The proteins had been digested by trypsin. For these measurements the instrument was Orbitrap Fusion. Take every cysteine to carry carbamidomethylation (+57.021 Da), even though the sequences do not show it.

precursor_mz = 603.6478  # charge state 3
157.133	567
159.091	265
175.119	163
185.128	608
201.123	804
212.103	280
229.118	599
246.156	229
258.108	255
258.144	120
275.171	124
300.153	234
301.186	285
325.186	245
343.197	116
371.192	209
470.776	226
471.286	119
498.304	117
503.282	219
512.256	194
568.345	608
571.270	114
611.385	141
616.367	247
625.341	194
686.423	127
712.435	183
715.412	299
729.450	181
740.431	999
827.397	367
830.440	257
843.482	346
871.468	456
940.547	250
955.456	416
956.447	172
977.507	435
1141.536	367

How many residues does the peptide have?
It contains 16 residues.

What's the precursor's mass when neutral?
1807.922 Da, i.e. (m/z − 1.00728) × 3.

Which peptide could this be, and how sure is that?
LALADALWQSDIHEAR [99%]

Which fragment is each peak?
185.128 (b2), 157.133 (a2), 955.456 (y8), 827.397 (y7), 1141.536 (y9), 159.091 (imm(W)), 258.108 (int(ADA)), 300.153 (int(LAD)), 246.156 (y2), 371.192 (int(ALAD)), 625.341 (y5), 512.256 (y4), 175.119 (y1), 571.270 (y9++)
Likely co-fragmented peptide: IREVLEMPNLIEVQK, charge 3, m/z 604.34; its peaks: 275.171 (y2), 498.304 (b4), 503.282 (y4), 611.385 (b5), 616.367 (y5), 729.450 (y6), 740.431 (b6), 871.468 (b7), 940.547 (y8)